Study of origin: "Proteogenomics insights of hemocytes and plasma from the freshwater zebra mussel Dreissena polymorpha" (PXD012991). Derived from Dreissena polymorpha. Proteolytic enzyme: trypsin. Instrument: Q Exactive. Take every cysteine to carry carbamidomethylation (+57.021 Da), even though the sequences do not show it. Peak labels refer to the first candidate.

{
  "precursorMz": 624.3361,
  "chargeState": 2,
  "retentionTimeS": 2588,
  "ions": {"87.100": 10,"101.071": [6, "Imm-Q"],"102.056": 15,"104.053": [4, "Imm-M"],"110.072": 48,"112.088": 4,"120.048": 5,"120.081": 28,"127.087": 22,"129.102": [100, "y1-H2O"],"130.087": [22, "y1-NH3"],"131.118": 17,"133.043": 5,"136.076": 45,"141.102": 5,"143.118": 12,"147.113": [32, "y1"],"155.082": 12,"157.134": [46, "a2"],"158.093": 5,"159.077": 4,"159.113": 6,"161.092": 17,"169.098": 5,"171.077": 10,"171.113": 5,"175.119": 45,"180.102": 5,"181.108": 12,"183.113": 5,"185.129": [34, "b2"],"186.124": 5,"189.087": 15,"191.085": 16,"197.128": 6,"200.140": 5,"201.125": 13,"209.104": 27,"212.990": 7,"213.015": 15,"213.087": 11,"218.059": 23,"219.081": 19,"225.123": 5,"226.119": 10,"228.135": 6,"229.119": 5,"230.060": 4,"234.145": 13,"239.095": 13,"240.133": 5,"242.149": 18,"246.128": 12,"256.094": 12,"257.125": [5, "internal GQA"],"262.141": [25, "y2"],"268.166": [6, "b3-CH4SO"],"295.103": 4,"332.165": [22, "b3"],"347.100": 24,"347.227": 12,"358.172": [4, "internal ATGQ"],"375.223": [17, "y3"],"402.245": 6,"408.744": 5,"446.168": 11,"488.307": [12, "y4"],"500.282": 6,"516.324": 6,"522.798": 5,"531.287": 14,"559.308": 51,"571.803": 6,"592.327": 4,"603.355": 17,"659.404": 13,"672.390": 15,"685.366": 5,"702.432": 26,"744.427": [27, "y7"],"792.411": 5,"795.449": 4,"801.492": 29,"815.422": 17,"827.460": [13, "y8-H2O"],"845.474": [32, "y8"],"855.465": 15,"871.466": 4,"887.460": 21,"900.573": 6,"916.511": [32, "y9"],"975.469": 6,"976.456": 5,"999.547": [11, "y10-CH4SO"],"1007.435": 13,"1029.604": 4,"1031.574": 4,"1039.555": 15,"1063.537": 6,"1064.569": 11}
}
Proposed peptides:
1) ALM[Oxidation]ATGQALIDK [0.99]
Mods: oxidation on M3
Elemental formula: C53H94N14O18S
Monoisotopic mass: 1246.6591 Da
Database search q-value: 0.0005
Order taken from the database: A1-L2, G6-A8